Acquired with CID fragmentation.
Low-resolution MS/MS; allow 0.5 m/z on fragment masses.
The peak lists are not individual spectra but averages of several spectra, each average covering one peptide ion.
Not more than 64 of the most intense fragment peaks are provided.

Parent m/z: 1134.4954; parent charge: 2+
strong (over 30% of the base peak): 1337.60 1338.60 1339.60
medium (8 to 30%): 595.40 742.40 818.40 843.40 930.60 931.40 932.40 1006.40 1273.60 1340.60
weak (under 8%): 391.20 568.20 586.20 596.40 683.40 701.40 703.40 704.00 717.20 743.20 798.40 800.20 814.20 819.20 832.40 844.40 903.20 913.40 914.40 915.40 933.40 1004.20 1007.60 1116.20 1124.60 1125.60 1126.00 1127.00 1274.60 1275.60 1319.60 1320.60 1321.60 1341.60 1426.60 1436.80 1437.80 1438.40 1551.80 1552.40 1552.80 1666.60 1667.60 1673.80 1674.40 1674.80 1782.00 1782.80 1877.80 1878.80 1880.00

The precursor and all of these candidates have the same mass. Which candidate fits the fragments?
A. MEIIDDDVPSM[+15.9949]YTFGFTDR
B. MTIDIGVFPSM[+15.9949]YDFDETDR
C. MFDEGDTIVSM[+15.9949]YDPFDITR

MEIIDDDVPSM[+15.9949]YTFGFTDR, labeled A. Matches (b and y ions) = 16 for A, 3 for B and 2 for C.

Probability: 99%
Labelled peaks:
391.20	y3
595.40	y5
596.40	y5 M+1
717.20	b6
742.40	y6
832.40	b7
843.40	y7
844.40	y7 M+1
913.40	b8-H2O
931.40	b8
932.40	b8 M+1
1006.40	y8
1007.60	y8 M+1
1125.60	precursor-H2O++
1319.60	y11-H2O
1320.60	y11-NH3
1321.60	y11-NH3 M+1
1337.60	y11
1338.60	y11 M+1
1436.80	y12
1437.80	y12 M+1
1551.80	y13
1673.80	b14